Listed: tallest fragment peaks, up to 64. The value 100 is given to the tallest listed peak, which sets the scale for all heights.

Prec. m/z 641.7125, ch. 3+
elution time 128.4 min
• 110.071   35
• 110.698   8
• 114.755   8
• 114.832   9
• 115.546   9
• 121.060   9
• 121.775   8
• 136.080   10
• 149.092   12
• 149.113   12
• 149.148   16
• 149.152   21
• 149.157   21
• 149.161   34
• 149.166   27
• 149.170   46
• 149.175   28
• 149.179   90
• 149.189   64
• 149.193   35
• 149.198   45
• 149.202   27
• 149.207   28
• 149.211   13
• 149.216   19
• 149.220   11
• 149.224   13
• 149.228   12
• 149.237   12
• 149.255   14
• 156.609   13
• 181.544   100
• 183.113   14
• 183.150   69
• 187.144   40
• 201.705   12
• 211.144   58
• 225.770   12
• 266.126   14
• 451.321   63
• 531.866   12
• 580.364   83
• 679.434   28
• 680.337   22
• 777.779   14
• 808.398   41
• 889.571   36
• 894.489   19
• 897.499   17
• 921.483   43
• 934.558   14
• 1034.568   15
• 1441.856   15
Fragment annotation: 451.32 -> y1, 580.36 -> y2, 679.43 -> y3, 889.57 -> y5, 680.34 -> b6, 808.40 -> b7, 921.48 -> b8, 1034.57 -> b9, 187.14 -> a2, 110.07 -> immonium H
Assignment: TLAEHQQLIPLVEK(+304.21)
Assignment confidence: high, 99%
Mods: a TMTpro tag on K14 | Theoretical neutral mass: 1922.1162 Da | Precursor error: -0.3 ppm | Matched intensity: 28% | Organism: Mus musculus | Neutral mass: 1922.116 Da

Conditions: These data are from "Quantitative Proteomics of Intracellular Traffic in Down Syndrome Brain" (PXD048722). The sample derives from Mus musculus. The study asks whether chronic fluoxetine treatment in young adulthood changes the synaptic proteome of the cerebral cortex in the Ts65Dn Down syndrome mouse model compared with euploid littermates. Male trisomic and euploid mice received fluoxetine or water from 28 to 88 days of age (4 per group), and synaptic fractions were compared by multiplexed quantitative proteomics. Sample conditions: strain: Ts65Dn x B6C3F1 offspring; material: cerebral cortex synaptic fraction; extract: Triton-insoluble synaptic fraction. Digestion protease: trypsin. Source instrument: Orbitrap Fusion.